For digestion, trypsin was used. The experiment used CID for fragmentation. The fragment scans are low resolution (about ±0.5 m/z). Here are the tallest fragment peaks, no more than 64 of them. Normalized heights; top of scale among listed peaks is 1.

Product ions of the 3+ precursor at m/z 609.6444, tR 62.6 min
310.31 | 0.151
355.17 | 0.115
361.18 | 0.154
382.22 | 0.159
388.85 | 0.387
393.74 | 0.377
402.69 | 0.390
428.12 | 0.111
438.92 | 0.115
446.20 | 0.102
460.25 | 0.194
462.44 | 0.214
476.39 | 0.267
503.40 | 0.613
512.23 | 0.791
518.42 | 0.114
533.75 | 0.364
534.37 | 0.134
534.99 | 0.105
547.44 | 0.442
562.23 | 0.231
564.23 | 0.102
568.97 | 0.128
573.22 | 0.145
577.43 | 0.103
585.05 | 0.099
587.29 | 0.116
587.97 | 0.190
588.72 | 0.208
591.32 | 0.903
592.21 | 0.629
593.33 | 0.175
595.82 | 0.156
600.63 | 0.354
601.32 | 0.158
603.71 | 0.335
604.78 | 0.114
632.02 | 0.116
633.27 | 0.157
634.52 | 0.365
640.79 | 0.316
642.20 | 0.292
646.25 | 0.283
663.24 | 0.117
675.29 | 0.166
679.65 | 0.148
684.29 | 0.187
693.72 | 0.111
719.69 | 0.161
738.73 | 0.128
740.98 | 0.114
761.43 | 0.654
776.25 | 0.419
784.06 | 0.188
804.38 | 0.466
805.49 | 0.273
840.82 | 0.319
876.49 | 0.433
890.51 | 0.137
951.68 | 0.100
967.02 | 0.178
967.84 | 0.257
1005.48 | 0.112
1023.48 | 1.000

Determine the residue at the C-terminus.
Lysine, i.e. K.

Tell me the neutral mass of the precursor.
By the relation M = (m/z − 1.00728) × 3, M is 1825.911 Da.

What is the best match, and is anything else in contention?
FKDTGAAIFDDVSAIEK [99%]

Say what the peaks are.
b_8^2 (402.69); y_8^2 (438.92); y_4 (460.25); b_9^2 (476.39); y_9^2 (512.23); b_10^2 (533.75); y_5 (547.44); y_10^2 (568.97); b_11^2 (591.32); parent-18^3 (603.71); b_12^2 (640.79); y_6 (646.25); b_13^2 (684.29); y_7 (761.43); y_15^2 or b_15^2 (776.25); b_8 (804.38); b_8 isotope (805.49); b_16^2 or y_16^2 (840.82); y_8 (876.49); y_9 (1023.48)

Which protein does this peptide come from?
Peptide/nickel transport system substrate-binding protein (SAMN02745229_00618, A0A1M5TTC9, Butyrivibrio fibrisolvens), residues 126 to 142.